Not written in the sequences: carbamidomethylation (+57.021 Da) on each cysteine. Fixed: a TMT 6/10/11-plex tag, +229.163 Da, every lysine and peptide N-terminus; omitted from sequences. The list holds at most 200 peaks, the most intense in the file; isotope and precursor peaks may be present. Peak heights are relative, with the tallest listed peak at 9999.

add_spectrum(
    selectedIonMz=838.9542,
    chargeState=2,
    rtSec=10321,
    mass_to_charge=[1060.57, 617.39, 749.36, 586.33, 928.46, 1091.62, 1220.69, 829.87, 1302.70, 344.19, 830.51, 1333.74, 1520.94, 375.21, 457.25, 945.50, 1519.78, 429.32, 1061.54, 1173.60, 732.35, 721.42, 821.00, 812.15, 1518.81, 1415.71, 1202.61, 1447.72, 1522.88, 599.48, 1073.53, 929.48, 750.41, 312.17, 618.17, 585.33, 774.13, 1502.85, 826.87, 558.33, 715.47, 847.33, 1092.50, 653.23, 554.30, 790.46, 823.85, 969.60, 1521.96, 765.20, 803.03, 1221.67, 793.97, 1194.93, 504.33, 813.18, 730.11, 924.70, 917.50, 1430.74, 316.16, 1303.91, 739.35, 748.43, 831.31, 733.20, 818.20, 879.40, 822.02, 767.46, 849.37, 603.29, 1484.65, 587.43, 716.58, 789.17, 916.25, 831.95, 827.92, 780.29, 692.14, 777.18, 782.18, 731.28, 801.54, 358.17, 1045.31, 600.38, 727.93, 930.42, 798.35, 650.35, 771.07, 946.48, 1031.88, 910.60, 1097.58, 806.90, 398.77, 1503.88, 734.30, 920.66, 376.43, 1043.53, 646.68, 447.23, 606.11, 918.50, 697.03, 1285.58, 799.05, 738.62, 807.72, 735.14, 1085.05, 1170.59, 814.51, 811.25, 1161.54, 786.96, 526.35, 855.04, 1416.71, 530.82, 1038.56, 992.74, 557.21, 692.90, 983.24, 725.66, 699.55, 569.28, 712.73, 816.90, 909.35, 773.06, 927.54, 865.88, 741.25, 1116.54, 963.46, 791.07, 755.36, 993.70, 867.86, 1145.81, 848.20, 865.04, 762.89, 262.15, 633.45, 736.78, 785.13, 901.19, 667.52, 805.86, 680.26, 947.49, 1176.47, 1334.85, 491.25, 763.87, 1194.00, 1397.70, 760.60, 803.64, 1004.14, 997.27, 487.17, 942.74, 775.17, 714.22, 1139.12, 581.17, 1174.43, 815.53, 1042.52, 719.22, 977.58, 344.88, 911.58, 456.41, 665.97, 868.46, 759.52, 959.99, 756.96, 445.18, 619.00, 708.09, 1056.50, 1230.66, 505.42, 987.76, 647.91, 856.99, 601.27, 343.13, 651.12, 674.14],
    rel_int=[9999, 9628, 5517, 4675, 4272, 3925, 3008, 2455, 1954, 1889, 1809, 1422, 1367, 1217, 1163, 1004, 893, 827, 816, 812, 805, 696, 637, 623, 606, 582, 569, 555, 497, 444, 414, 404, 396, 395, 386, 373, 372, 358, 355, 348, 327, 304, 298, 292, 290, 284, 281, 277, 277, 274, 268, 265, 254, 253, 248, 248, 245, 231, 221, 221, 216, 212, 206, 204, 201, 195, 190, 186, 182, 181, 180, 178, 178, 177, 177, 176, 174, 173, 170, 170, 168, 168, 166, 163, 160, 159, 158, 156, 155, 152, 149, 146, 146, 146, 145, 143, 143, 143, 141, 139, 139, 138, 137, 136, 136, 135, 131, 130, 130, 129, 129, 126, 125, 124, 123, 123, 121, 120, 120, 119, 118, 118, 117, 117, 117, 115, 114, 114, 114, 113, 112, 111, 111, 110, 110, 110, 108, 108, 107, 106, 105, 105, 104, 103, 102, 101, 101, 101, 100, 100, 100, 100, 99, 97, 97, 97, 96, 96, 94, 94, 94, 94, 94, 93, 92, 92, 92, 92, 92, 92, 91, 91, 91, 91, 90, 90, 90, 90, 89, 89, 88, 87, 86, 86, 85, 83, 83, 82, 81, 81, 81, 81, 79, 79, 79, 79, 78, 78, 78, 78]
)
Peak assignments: [(1060.57, "b7"), (617.39, "y5"), (749.36, "b4"), (586.33, "b3"), (928.46, "y8"), (1091.62, "y9"), (1220.69, "y10"), (829.87, "parent-H2O++"), (1302.70, "b9"), (344.19, "b1"), (1333.74, "y11"), (375.21, "y3"), (457.25, "b2"), (945.50, "b6"), (429.32, "a2"), (1061.54, "b7 M+1"), (1173.60, "b8"), (732.35, "y6 or b4-NH3"), (721.42, "a4"), (1415.71, "b10"), (1202.61, "y10-H2O"), (1073.53, "y9-H2O"), (929.48, "y8 M+1"), (750.41, "b4 M+1"), (1502.85, "b11"), (558.33, "a3"), (1092.50, "y9 M+1"), (1221.67, "y10 M+1"), (504.33, "y4"), (917.50, "a6"), (316.16, "a1"), (587.43, "b3 M+1"), (946.48, "b6 M+1"), (1503.88, "b11 M+1"), (1416.71, "b10 M+1"), (1334.85, "y11 M+1"), (1174.43, "b8 M+1"), (505.42, "y4 M+1")]
Likeliest peptide: NIEYPVDLEISR (0.99)
Modifications: only the fixed ones; Molecular formula: C72[13C]4H122N17[15N]O24; Calculated monoisotopic mass: 1675.8984 Da; Intensity explained: 67%; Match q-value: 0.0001; Organism: Rattus norvegicus; Stretches of unproven order: P5-V6

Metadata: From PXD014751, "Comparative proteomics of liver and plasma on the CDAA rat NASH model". Sample: Rattus norvegicus. Experimental condition: strain: Han Wistar (RjHan:WI); time: 12 weeks on diet; diet: CDAA and CSAA animals mixed in one TMT plex. The peptides come from proteins digested with trypsin. Acquisition details: instrument Orbitrap Fusion Lumos, fragmentation CID. Expect fragment mass errors of up to 0.5 m/z.